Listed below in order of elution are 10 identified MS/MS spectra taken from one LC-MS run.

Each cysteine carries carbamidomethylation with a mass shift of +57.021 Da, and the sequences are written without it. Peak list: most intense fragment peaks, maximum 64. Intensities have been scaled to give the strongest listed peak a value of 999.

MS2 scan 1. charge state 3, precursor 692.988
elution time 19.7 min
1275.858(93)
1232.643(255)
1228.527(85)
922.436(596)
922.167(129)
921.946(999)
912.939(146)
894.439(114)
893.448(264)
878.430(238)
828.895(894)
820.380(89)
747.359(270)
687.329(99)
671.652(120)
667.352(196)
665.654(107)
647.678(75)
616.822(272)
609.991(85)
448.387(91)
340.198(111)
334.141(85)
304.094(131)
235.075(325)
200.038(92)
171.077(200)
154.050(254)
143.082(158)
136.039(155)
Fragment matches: b2-CH4SO at 171.077, b2 at 235.075, b3-H2O at 304.094, M(+15.99)SV internal at 334.141, PNK internal at 340.198, y11(2+) at 616.822, y12(2+) at 667.352, precursor-CH4SO(3+) at 671.652, y13(2+) at 747.359, y14-NH3(2+) at 820.380, y14(2+) at 828.895, y15(2+) at 878.430, y8 at 893.448, y16-H2O(2+) at 912.939, y16(2+) at 921.946, y11 at 1232.643
Matches: {"SM(+15.99)SVYCTPNKPSRTSMSK": 0.90}
Mods: oxidation on M2 | Elemental formula: C84H141N25O30S3 | Cleavages seen: 7 of 17 | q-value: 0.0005

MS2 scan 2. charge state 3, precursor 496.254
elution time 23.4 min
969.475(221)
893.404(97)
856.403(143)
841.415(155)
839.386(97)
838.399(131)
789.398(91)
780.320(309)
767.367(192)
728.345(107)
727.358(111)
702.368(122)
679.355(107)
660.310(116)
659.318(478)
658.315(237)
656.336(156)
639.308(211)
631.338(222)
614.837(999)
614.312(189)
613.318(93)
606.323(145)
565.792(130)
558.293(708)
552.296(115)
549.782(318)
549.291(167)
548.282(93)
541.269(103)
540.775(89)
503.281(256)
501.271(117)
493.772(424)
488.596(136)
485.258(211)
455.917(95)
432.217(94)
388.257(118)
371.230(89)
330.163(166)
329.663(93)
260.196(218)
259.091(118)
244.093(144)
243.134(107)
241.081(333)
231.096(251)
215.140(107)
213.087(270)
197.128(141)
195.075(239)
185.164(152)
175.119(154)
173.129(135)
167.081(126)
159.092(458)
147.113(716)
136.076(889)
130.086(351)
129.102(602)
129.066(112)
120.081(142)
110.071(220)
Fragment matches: y1-H2O at 129.102, y1-NH3 at 130.086, y1 at 147.113, EL-CO internal at 215.140, a2 at 231.096, b2-H2O at 241.081, EL internal at 243.134, QD internal at 244.093, b2 at 259.091, y2 at 260.196, y3-NH3 at 371.230, y3 at 388.257, y8-NH3(2+) at 485.258, y8(2+) at 493.772, y4 at 503.281, y9-H2O(2+) at 549.291, y9-NH3(2+) at 549.782, y9(2+) at 558.293, y10-NH3(2+) at 606.323, y5-NH3 at 614.312, y10(2+) at 614.837, y5 at 631.338, b5-H2O at 639.308, y11(2+) at 679.355, y6 at 702.368, b6-H2O at 767.367, b7-H2O at 838.399, b7-NH3 at 839.386
Matches: {"EELERQAQDQIK": 0.99}
Mods: none | Elemental formula: C61H103N19O24 | Cleavages seen: 10 of 11 | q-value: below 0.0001

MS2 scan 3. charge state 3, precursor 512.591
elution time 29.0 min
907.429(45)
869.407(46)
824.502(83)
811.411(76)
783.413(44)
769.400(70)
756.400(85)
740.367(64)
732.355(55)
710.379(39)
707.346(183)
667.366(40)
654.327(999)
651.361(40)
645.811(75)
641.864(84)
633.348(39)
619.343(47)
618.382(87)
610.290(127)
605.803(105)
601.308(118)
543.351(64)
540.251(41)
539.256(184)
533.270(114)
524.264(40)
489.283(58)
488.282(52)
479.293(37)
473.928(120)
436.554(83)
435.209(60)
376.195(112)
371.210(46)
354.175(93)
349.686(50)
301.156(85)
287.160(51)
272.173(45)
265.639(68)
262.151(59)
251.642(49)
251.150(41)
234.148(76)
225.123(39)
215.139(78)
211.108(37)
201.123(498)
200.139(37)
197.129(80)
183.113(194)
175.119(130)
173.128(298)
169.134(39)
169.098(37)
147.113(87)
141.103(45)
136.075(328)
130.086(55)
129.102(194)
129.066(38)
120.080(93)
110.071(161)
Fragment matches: imm. F at 120.080, imm. Y at 136.075, AP-CO internal at 141.103, AP internal at 169.098, VP-CO internal at 169.134, y1 at 175.119, VP internal at 197.129, a2 at 201.123, b2-H2O at 211.108, y6(2+) at 354.175, y3 at 376.195, y11(3+) at 436.554, y4 at 539.256, PFREA internal at 601.308, y10(2+) at 605.803, y5 at 610.290, y11-NH3(2+) at 645.811, y11(2+) at 654.327, y6 at 707.346, b6-H2O at 740.367, b7-H2O at 811.411, y8 at 907.429
Matches: {"EVPFREAPAYSNR": 0.99}
Mods: none | Elemental formula: C68H102N20O21 | Cleavages seen: 8 of 12 | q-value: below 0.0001

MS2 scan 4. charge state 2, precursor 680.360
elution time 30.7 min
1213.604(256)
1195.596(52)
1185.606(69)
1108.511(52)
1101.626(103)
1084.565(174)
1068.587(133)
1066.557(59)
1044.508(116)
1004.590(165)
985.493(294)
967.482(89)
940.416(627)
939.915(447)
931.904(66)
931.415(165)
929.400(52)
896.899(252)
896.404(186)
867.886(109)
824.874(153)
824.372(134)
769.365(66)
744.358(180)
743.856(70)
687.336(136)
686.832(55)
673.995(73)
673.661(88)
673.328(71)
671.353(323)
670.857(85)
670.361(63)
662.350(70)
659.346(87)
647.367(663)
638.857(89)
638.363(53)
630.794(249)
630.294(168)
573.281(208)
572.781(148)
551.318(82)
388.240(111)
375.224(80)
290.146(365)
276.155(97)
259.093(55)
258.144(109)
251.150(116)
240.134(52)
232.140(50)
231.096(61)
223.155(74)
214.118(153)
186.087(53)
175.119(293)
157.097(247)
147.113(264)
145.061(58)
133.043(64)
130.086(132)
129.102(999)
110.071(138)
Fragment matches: y1-H2O at 129.102, y1-NH3 at 130.086, y1 at 147.113, a2 at 231.096, y2-H2O at 258.144, b2 at 259.093, y2 at 276.155, y3 at 375.224, y9(2+) at 551.318, precursor-H2O(2+) at 671.353, b8-H2O at 967.482, b8 at 985.493, b9-H2O at 1066.557, b9 at 1084.565, y9 at 1101.626, a10 at 1185.606, b10-H2O at 1195.596, b10 at 1213.604
Matches: {"EETQLRLDVEK": 0.90}
Mods: none | Elemental formula: C57H98N16O22 | Cleavages seen: 4 of 10 | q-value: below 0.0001

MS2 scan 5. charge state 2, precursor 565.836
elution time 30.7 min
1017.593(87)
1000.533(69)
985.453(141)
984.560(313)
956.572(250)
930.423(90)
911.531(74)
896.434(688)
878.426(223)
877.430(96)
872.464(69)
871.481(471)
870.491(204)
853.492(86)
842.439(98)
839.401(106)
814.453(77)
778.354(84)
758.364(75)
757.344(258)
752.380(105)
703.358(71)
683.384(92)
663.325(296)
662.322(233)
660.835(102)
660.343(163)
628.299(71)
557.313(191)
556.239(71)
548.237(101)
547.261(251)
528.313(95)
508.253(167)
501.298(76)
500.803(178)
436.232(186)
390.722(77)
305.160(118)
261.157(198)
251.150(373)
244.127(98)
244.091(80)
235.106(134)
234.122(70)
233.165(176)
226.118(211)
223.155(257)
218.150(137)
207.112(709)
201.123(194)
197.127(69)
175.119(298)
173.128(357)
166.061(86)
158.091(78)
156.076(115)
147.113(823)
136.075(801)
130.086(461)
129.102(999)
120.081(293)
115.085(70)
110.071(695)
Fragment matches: imm. F at 120.081, y1-H2O at 129.102, y1-NH3 at 130.086, y1 at 147.113, a2 at 233.165, b2 at 261.157, y5 at 528.313, precursor-NH3(2+) at 557.313, b6-NH3 at 683.384, b7 at 814.453, y8-NH3 at 853.492, b8 at 871.481, b9 at 984.560, y9 at 1017.593
Matches: {"LFSRVPNGLK": 0.99}
Mods: none | Elemental formula: C52H87N15O13 | Cleavages seen: 6 of 9 | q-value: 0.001

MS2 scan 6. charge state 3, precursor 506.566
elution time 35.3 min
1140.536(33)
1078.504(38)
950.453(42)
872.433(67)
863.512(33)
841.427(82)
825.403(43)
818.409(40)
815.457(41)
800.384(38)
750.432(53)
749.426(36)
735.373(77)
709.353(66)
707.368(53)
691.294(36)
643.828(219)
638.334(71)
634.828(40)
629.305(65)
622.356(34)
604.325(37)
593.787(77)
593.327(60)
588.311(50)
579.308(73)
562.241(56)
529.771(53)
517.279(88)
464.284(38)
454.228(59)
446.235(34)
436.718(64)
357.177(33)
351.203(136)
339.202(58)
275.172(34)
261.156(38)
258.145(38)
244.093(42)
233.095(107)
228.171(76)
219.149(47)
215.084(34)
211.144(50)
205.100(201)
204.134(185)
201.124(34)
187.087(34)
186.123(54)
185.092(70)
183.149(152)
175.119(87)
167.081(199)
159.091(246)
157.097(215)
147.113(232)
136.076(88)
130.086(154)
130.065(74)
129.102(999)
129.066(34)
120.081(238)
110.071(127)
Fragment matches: imm. H at 110.071, y1-H2O at 129.102, y1-NH3 at 130.086, y1 at 147.113, imm. W at 159.091, a2 at 233.095, y2-NH3 at 258.145, y2 at 275.172, VEQ internal at 357.177, y7(2+) at 436.718, y10(2+) at 593.787, y5 at 604.325, y11(2+) at 629.305, y6 at 735.373, y7 at 872.433
Matches: {"EMAGAWHMTVEQK": 0.99}
Mods: none | Elemental formula: C65H100N18O20S2 | Cleavages seen: 7 of 12 | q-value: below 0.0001

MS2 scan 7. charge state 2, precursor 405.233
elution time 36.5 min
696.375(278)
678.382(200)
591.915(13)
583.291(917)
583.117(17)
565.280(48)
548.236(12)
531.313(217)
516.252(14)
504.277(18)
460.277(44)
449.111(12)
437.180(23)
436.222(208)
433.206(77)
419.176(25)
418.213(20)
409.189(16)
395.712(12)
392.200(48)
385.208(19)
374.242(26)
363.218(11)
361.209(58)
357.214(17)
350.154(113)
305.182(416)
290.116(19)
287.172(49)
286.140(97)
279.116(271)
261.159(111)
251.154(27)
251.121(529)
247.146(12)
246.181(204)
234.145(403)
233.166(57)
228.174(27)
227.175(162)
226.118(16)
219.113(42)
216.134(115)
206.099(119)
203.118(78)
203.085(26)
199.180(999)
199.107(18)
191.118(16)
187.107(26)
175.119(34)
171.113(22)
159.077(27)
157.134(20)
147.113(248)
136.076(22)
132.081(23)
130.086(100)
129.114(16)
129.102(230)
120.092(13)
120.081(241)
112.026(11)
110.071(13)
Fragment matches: imm. F at 120.081, y1-H2O at 129.102, y1-NH3 at 130.086, y1 at 147.113, AS internal at 159.077, a2 at 199.180, MA internal at 203.085, y2-H2O at 216.134, b2 at 227.175, IF-CO internal at 233.166, y2 at 234.145, FM-CO internal at 251.121, IF internal at 261.159, FM internal at 279.116, y3-H2O at 287.172, MAS internal at 290.116, y3 at 305.182, FMA internal at 350.154, b3 at 374.242, IFM internal at 392.200, y4-H2O at 418.213, y4 at 436.222, y5-H2O at 565.280, y5 at 583.291, y6 at 696.375
Matches: {"IIFMASK": 0.99}
Mods: none | Elemental formula: C38H64N8O9S | Cleavages seen: 6 of 6 | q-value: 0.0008

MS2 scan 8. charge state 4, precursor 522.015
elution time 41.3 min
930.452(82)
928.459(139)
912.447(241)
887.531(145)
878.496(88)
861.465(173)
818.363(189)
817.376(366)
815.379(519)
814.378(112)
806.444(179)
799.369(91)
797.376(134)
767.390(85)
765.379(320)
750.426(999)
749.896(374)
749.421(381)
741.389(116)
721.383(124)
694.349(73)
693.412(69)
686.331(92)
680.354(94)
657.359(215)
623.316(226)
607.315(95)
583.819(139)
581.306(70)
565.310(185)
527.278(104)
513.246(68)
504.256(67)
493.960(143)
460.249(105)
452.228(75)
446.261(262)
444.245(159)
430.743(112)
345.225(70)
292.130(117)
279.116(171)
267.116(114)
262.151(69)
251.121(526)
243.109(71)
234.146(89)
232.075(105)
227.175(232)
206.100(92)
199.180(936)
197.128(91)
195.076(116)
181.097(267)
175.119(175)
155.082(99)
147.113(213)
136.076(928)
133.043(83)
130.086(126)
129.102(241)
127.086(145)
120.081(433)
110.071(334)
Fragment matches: imm. H at 110.071, imm. F at 120.081, imm. C(cam) at 133.043, y1 at 175.119, b2 at 232.075, y16(4+) at 504.256, y8(2+) at 527.278, y9(2+) at 583.819, y10(2+) at 657.359, y11(2+) at 721.383, y12-NH3(2+) at 741.389, y12(2+) at 749.896, y13(2+) at 806.444, y14-H2O(2+) at 861.465
Matches: {"ACNQLGQFLQHRETNLR": 0.99}
Mods: only the fixed ones | Elemental formula: C87H141N31O27S | Cleavages seen: 9 of 16 | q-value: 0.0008

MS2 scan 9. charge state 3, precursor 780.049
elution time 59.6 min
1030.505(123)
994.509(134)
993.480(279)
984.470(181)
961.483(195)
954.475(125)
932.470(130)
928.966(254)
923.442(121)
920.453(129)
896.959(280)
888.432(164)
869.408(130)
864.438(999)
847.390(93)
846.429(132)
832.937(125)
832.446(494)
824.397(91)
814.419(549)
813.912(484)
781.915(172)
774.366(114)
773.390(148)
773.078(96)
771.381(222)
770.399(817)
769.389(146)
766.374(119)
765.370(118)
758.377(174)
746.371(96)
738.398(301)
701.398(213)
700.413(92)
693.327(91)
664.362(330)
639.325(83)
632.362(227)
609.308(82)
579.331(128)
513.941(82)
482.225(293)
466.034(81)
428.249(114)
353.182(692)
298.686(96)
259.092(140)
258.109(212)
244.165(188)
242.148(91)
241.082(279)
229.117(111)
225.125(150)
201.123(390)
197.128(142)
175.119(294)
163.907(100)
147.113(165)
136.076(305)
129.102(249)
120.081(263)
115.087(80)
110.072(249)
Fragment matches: y1 at 175.119, a2 at 197.128, b2 at 225.125, y5(2+) at 298.686, b3 at 353.182, b4 at 482.225, y5-NH3 at 579.331, y12-CH4SO(2+) at 632.362, y12(2+) at 664.362, y14-CH4SO(2+) at 738.398, y14(2+) at 770.399, precursor-NH3(3+) at 774.366, y15-CH4SO(2+) at 781.915, y15(2+) at 813.912, y15(2+) 13C at 814.419, y16-CH4SO(2+) at 832.446, y16(2+) at 864.438, y17-CH4SO(2+) at 896.959, y17-NH3(2+) at 920.453, y17(2+) at 928.966, y18-CH4SO(2+) at 961.483, y18-H2O(2+) at 984.470, y18(2+) at 993.480
Matches: {"(-17.03)-QLQEETSPDGIM(+15.99)TEALPPARR": 0.90}
Mods: cyclisation to pyroglutamate on the N-terminus and oxidation on M12 | Elemental formula: C98H160N28O36S | Cleavages seen: 9 of 20 | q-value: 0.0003

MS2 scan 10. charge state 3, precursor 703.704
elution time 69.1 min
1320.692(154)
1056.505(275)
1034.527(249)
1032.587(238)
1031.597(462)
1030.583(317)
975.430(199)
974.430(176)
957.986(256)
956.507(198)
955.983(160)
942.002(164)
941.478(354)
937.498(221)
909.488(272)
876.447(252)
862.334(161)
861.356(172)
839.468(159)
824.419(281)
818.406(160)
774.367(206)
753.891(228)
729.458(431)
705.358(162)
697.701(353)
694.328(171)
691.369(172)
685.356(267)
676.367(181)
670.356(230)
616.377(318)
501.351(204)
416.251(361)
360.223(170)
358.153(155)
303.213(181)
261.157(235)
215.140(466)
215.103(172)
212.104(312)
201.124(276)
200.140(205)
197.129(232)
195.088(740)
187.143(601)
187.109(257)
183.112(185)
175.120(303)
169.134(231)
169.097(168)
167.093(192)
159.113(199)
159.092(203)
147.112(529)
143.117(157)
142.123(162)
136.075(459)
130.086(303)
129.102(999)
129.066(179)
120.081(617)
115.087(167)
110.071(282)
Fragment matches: y1-H2O at 129.102, y1-NH3 at 130.086, imm. Y at 136.075, y1 at 147.112, a2 at 200.140, y2 at 261.157, y3 at 360.223, y6 at 691.369, precursor-H2O(3+) at 697.701, b13-H2O(2+) at 774.367, b7-NH3 at 824.419, b8-NH3 at 937.498, y8 at 941.478, y9 at 1056.505
Matches: {"QVETIRNLVDSYM(+15.99)AIVNK": 0.90}
Mods: oxidation on M13 | Elemental formula: C91H153N25O30S | Cleavages seen: 6 of 17 | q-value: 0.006

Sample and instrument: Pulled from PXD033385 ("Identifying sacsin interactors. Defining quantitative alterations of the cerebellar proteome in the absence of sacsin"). Species in the dataset: Homo sapiens and Mus musculus. Proteins were subjected to digestion with trypsin. Spectra were acquired by HCD fragmentation.